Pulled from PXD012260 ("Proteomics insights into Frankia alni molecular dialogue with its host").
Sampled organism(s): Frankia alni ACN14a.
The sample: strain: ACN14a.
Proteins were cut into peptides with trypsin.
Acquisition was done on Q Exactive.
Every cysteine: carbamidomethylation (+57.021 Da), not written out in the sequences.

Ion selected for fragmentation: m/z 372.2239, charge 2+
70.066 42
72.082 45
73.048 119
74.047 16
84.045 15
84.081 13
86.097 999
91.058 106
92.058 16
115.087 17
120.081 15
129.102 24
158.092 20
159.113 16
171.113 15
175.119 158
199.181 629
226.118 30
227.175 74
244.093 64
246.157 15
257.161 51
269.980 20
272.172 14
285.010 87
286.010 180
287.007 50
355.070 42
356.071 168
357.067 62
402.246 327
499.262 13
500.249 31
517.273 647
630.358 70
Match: LIDGAVR (confident, 98%)
Modified residues: none
Theoretical neutral mass: 742.4337 Da
Mass error: -0.7 ppm
Share of listed intensity explained: 75%
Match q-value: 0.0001
Taxon: Frankia alni
Measured neutral mass: 742.433 Da
Stretches of unproven order: G4-V6
Ion assignments: 72.082 = imm. V; 86.097 = imm. L/I; 158.092 = y_1-NH3; 171.113 = int. AV; 175.119 = y_1; 199.181 = a_2; 227.175 = b_2; 244.093 = int. DGA; 257.161 = y_2-NH3; 402.246 = y_4; 499.262 = y_5-H2O; 500.249 = y_5-NH3; 517.273 = y_5; 630.358 = y_6